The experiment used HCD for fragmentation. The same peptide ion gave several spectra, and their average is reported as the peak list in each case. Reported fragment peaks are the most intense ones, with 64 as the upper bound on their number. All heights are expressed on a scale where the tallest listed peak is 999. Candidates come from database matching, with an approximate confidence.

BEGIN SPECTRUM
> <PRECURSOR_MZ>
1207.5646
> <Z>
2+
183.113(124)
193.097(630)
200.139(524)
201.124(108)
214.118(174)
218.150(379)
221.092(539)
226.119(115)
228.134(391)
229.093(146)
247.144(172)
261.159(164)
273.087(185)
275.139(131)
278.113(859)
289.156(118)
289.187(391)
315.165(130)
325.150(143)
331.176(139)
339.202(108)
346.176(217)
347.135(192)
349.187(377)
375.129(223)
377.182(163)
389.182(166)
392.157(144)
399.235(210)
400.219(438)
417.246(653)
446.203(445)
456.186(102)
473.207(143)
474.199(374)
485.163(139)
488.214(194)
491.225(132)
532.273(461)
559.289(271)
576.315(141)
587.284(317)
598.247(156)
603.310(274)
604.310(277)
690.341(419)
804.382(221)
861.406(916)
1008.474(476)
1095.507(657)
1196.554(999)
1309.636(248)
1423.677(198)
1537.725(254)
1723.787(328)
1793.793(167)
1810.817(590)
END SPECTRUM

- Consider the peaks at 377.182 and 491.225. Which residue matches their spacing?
  The spacing of 114.043 matches asparagine (N), whose residue mass is 114.043.

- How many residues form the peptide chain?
  It has 24 residues.

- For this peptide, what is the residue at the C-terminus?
  That is lysine (K).

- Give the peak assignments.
  218.150	y2
289.187	y3
417.246	y4
532.273	y5
603.310	y6
690.341	y7
804.382	y8
861.406	y9
1008.474	y10
1095.507	y11
1196.554	y12
1309.636	y13
1423.677	y14
1537.725	y15
1723.787	y17
1810.817	y18
221.092	b2
278.113	b3
377.182	b4
491.225	b5
604.310	b6
200.139	y2-H2O
201.124	y2-NH3
399.235	y4-H2O
400.219	y4-NH3
474.199	b5-NH3
587.284	b6-NH3
1793.793	b18-H2O
193.097	a2
349.187	a4
576.315	a6
214.118	internal VN
228.134	internal NI
229.093	internal NN
315.165	internal NIS

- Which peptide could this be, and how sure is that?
  1. GYGVNISGENNITSFGNSADQAAK: 0.99

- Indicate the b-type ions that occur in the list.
  b2, b3, b4, b5 and b6.

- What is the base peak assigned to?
  m/z 1196.554 is y12: the last 12 residues (TSFGNSADQAAK), charge 1+.

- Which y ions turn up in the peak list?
  y2, y3, y4, y5, y6, y7, y8, y9, y10, y11, y12, y13, y14, y15, y17 and y18.

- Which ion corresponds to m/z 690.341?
  Identity of m/z 690.341: y7 - the last 7 residues (SADQAAK), charge 1+.